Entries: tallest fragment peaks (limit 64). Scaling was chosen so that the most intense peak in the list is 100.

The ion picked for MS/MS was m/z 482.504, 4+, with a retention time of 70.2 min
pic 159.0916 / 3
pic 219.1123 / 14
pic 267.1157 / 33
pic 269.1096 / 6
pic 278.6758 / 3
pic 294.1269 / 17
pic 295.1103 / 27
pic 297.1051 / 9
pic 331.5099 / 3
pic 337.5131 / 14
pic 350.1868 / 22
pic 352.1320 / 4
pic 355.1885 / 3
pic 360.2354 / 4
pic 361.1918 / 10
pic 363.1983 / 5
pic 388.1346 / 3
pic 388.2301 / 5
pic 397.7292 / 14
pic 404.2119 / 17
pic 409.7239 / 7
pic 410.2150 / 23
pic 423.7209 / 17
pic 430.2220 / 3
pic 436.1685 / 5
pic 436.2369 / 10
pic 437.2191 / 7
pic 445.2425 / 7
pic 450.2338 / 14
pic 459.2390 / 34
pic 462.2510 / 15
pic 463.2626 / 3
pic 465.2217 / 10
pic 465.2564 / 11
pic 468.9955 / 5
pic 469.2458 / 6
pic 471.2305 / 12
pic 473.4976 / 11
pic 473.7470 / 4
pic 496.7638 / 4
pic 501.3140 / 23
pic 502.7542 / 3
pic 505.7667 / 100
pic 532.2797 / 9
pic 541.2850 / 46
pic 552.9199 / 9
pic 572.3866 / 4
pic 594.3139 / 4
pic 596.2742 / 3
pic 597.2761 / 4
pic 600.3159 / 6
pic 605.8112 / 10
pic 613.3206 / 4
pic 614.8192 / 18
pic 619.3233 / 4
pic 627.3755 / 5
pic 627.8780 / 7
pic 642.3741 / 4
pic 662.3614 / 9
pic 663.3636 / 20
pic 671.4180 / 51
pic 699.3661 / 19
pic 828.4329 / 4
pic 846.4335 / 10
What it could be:
1. AGIKDVN[Deamidated]FASETAAFTKR (80%)
2. something else (20%)
Measured neutral mass: 1925.987 Da
Peak assignments: 219.1123 is int FA; 337.5131 is y9(3+); 350.1868 is b7(2+); 361.1918 is y10(3+); 397.7292 is y7(2+); 410.2150 is y11(3+); 423.7209 is b8(2+); 450.2338 is b9-H2O(2+); 459.2390 is b9(2+); 462.2510 is y8(2+); 496.7638 is y9-H2O(2+); 502.7542 is b10(2+); 505.7667 is y9(2+); 532.2797 is y10-H2O(2+); 541.2850 is y10(2+); 600.3159 is y16(3+); 605.8112 is y11-H2O(2+); 614.8192 is y11(2+); 619.3233 is y17(3+); 699.3661 is b7; 846.4335 is b8

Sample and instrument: Sample details: organism: acid mine drainage microbial community; material: biofilm; time: time point 0; setting: laboratory bioreactor, 40 °C, aerobic. The enzyme used for digestion was trypsin. Recorded with CID fragmentation (instrument: LTQ Orbitrap Velos).